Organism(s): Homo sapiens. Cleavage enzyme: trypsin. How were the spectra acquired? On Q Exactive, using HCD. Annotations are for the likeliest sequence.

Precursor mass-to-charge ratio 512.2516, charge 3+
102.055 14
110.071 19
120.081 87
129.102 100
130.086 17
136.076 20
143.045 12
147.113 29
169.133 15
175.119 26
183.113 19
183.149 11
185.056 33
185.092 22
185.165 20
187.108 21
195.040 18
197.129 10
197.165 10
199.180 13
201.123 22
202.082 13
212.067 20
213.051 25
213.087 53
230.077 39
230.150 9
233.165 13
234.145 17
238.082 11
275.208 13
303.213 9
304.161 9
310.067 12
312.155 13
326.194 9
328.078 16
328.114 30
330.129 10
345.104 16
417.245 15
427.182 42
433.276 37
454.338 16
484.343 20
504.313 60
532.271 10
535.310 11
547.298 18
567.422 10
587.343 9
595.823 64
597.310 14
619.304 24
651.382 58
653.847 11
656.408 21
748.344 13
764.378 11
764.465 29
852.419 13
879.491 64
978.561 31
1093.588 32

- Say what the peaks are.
  120.08 = imm F, 129.10 = y1-H2O, 130.09 = y1-NH3, 147.11 = y1, 185.09 = int DP-CO, 202.08 = a2, 212.07 = b2-H2O, 213.05 = b2-NH3, 213.09 = int DP, 230.08 = b2, 230.15 = int TK, 275.21 = y2, 312.16 = int PDV, 326.19 = y6(2+), 328.08 = b3-NH3, 328.11 = int DPD, 330.13 = int DVD, 345.10 = b3, 427.18 = int DPDV, 433.28 = y4, 504.31 = y5, 547.30 = y10(2+), 595.82 = y11(2+), 651.38 = y6, 764.47 = y7, 879.49 = y8, 978.56 = y9, 1093.59 = y10

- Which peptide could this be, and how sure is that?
  DNDPDVDLFAGTKK (firm)

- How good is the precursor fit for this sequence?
  Expected m/z 512.2510; deviation +1.2 ppm.

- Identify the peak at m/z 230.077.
  At m/z 230.077 the ion is b2, which denotes the first 2 residues (DN), charge 1+.

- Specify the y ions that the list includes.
  y1, y2, y4, y5, y6, y7, y8, y9, y10 and y11.

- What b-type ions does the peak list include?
  b2 and b3.